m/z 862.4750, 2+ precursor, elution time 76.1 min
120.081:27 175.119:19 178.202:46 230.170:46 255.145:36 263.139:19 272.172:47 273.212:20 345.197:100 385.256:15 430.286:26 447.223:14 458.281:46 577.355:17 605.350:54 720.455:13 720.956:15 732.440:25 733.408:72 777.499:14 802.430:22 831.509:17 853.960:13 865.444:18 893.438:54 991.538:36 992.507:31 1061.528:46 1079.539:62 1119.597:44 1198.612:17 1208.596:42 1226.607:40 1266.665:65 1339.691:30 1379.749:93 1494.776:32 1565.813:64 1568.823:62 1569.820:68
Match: [+229.1629]-DLFQC[+57.0215]VSFIIPR (firm, 99%)
PTMs: a TMT 6/10/11-plex tag on the N-terminus and carbamidomethylation on C5
Chemical formula: C77[13C]4H127N18[15N]O20S
Monoisotopic mass: 1722.9330 Da
Mass error: +1.4 ppm
Intensity explained: 75%
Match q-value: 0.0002
Measured neutral mass: 1722.935 Da
Order not fixed by the main ion series: none
Marked peaks:
- immonium F, 120.081
- y1, 175.119
- whole tag, 230.170
- y2-NH3, 255.145
- y2, 272.172
- b1, 345.197
- y3, 385.256
- a2, 430.286
- b2, 458.281
- a3, 577.355
- b3, 605.350
- y6, 732.440
- b4, 733.408
- y7, 831.509
- precursor-NH3++, 853.960
- a5, 865.444
- b5, 893.438
- y8, 991.538
- b6, 992.507
- b7-H2O, 1061.528
- b7, 1079.539
- y9, 1119.597
- a8, 1198.612
- b8-H2O, 1208.596
- b8, 1226.607
- y10, 1266.665
- b9, 1339.691
- y11, 1379.749

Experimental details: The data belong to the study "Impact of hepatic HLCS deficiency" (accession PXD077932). The analysed material came from Mus musculus. The sample: run type: fraction series; material: liver; genotype: Hlcs floxed; time: 24 h fasted; tmt mix: eGFP-injected control and iCre-injected Hlcs liver knockout; fraction: 24. Enzyme used for proteolysis: trypsin. The mass spectrometer used was Orbitrap Fusion Lumos, with HCD as the fragmentation method.